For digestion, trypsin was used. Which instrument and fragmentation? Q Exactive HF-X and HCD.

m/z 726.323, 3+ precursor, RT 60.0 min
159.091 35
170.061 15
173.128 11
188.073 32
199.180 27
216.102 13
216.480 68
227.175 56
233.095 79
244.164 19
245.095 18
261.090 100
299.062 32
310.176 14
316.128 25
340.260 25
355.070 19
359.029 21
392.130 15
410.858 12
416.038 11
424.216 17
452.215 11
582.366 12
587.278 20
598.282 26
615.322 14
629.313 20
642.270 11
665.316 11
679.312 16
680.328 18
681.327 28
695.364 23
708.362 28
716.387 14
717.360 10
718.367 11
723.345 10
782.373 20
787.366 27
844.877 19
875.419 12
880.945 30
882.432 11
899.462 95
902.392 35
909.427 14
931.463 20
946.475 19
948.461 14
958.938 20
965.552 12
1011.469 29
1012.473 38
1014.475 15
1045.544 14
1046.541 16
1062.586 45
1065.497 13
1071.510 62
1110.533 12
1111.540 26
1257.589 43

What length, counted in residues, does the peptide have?
The peptide has 19 residues.

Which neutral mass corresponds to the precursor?
M = (m/z − 1.00728) × 3 = 2175.947 Da.

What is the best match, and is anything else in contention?
1) MEIDDGTSAWGDPSKYNYK (99%)

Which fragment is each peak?
310.176 = y2+; 424.216 = y3+; 587.278 = y4+; 899.462 = y7+; 1014.475 = y8+; 1071.510 = y9+; 1257.589 = y10+; 787.366 = y14++; 844.877 = y15++; 902.392 = y16++; 958.938 = y17++; 261.090 = b2+; 882.432 = y7-NH3+; 233.095 = a2+; 159.091 = immonium W

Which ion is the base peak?
m/z 261.090 corresponds to b2+, i.e. the first 2 residues (ME), charge 1+.